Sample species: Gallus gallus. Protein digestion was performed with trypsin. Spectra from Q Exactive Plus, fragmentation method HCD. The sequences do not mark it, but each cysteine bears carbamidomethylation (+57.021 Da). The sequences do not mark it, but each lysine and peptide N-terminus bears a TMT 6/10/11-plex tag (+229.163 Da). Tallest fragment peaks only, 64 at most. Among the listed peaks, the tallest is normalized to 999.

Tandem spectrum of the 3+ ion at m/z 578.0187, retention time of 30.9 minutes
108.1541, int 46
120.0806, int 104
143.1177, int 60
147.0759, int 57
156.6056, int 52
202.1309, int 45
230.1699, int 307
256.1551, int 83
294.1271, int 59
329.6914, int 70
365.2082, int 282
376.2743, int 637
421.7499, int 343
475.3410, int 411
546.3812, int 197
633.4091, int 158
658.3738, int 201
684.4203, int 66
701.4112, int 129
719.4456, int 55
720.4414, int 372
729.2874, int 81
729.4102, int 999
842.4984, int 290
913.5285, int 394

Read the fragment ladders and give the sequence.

Precursor: m/z 578.0187; charge: 3+; neutral mass: 1731.034 Da.

In the y series, reading runs from the C-terminus and begins at water plus a proton (19.018):
y1 376.2743: +357.2565 = K(+229.16)
y2 475.3410: +99.0667 = V
y3 546.3812: +71.0402 = A
y4 633.4091: +87.0279 = S
y5 720.4414: +87.0323 = S
Beyond the last y ion, up to the whole peptide (MH+): 1011.60 = an unread stretch

b series (read from the N-terminus; start 1.007, a proton):
b(n) 658.3738: +657.3665 = an unread stretch
b(n) 729.4102: +71.0364 = A
b(n) 842.4984: +113.0882 = L/I
b(n) 913.5285: +71.0301 = A

From b 913.5285, y 720.4414 and the neutral mass: 99.08 = V

These singly charged ions give only part of the sequence: <657.3665>ALAVSSAVK. L = Leu or Ile.

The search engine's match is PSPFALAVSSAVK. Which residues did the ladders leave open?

657.3665 = (tmt)-PSPF (calculated 657.369)
Its calculated mass is 1731.034 Da, and the precursor gives 1731.034.

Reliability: 99%
Peak assignments:
120.08 imm. F
230.17 intact tag
376.27 y_1
475.34 y_2
546.38 y_3
633.41 y_4
658.37 b_4
701.41 a_5
720.44 y_5
729.41 b_5
842.50 b_6
913.53 b_7